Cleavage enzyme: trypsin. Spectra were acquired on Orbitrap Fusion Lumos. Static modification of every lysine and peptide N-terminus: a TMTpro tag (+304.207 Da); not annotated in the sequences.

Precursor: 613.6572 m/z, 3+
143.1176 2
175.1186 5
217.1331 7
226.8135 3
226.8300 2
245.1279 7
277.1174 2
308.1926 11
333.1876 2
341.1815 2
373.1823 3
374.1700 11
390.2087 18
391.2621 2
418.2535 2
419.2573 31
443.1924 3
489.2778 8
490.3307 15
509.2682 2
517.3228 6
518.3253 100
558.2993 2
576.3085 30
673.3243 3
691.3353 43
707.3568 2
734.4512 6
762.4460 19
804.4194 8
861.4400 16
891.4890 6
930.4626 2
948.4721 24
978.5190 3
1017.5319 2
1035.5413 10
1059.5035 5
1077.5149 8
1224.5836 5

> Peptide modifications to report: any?
None to report.

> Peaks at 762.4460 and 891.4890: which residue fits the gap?
Peak-to-peak difference 129.0430; matches glutamate (E), residue mass 129.0426.

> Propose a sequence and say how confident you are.
NVPFESGIDSVGSAR (99%)

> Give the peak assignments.
  175.12 y1
  333.19 y3
  390.21 y4
  489.28 y5
  576.31 y6
  691.34 y7
  804.42 y8
  861.44 y9
  948.47 y10
  1077.51 y11
  1224.58 y12
  419.26 b1
  518.33 b2
  762.45 b4
  891.49 b5
  978.52 b6
  1035.54 b7
  373.18 y4-17
  558.30 y6-18
  673.32 y7-18
  930.46 y10-18
  1059.50 y11-18
  1017.53 b7-18
  391.26 a1
  490.33 a2
  734.45 a4
  217.13 int PF-28
  245.13 int PF
  277.12 int FE
  374.17 int PFE

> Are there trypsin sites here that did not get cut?
Zero missed sites.

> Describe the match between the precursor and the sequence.
The theoretical m/z is 613.6571, which gives an error of +0.2 ppm.

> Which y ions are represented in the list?
y1, y3, y4, y5, y6, y7, y8, y9, y10, y11 and y12.